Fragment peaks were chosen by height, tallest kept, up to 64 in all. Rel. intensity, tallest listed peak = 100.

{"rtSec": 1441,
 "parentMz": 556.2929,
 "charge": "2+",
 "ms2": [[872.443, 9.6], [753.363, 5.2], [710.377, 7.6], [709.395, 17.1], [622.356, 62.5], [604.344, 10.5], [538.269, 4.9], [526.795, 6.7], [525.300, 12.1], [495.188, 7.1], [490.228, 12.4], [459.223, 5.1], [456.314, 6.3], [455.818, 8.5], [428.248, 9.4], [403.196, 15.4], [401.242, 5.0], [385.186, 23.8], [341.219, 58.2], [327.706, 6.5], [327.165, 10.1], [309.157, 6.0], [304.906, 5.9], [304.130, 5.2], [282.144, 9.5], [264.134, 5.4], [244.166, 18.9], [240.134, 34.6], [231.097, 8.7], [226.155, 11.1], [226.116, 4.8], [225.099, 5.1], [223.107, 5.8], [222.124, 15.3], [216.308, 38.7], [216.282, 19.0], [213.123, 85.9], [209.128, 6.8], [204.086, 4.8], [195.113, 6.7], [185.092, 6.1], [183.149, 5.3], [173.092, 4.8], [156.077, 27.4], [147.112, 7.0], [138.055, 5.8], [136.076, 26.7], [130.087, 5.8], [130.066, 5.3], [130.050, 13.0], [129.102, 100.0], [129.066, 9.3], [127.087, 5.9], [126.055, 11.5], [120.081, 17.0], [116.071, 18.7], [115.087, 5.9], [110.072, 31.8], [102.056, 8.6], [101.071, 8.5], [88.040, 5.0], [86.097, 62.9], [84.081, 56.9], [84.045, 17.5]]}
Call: (pyro)-QKYSPPSPPK, 99%
PTMs: cyclisation to pyroglutamate on the N-terminus
Precursor error: +0.3 ppm
Bond coverage: 8 of 9
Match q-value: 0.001
Protein: DUF243 domain-containing protein (HERILL_LOCUS6701, A0A7R8YSF6)
Species: Hermetia illucens
Observed mass: 1110.571 Da
Order not fixed by the main ion series: Q1-K2
Peak annotations: a1 (84.045) | imm. K-NH3 (84.081) | imm. Q (101.071) | y1-H2O (129.102) | y1-NH3 (130.087) | imm. Y (136.076) | y1 (147.112) | b2-H2O (222.124) | b2-NH3 (223.107) | y2-H2O (226.155) | b2 (240.134) | y2 (244.166) | int. SPP-H2O (264.134) | int. SPP (282.144) | y3 (341.219) | b3-H2O (385.186) | b3 (403.196) | y4 (428.248) | b4 (490.228) | y5 (525.300) | y6-H2O (604.344) | y6 (622.356) | y7 (709.395) | b7-H2O (753.363) | y8 (872.443)

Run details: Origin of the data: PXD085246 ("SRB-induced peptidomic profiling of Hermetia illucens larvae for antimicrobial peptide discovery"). The sample under study is from Hermetia illucens. Experimental condition: material: whole larvae; time: fifth-instar larvae, 24 h after challenge; treatment: untreated control; extract: 8 M urea lysate, ultrafiltration filtrate (peptides). The peptides were not produced by a protease digestion step. The peptide ions were fragmented by HCD; the mass spectrometer was Q Exactive HF-X.